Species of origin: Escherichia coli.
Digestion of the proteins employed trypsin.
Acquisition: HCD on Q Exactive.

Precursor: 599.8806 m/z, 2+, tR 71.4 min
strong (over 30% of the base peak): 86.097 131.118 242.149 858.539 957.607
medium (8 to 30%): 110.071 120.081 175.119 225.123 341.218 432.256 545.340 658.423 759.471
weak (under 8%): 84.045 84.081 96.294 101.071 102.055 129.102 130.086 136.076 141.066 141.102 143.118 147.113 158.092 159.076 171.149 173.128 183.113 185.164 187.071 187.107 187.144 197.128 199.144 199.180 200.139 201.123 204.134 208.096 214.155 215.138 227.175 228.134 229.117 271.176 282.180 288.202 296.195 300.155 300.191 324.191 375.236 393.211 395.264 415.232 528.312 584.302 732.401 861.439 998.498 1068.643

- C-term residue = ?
  R, that is, arginine.

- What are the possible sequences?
  1. LQVVTLLGSLR [confident]

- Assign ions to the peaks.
  84.045  Imm-Q-NH3
86.097  Imm-L/I
101.071  Imm-Q
158.092  y(1)-NH3
171.149  internal-VV-CO
173.128  internal-VT-CO
175.119  y(1)
183.113  internal-VT-H2O
187.144  internal-TL-CO
197.128  internal-TL-H2O
199.144  internal-VV
199.180  internal-LL-CO
200.139  internal-QV-CO
201.123  internal-VT
214.155  a(2)
215.138  internal-TL
225.123  b(2)-NH3
227.175  internal-LL
228.134  internal-QV
242.149  b(2)
271.176  y(2)-NH3
282.180  internal-VVT-H2O
288.202  y(2)
300.191  internal-VVT
324.191  b(3)-NH3
341.218  b(3)
375.236  y(3)
415.232  y(4)-NH3
432.256  y(4)
528.312  y(5)-NH3
545.340  y(5)
658.423  y(6)
759.471  y(7)
858.539  y(8)
957.607  y(9)
1068.643  y(10)-NH3

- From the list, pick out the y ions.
  y1, y2, y3, y4, y5, y6, y7, y8 and y9.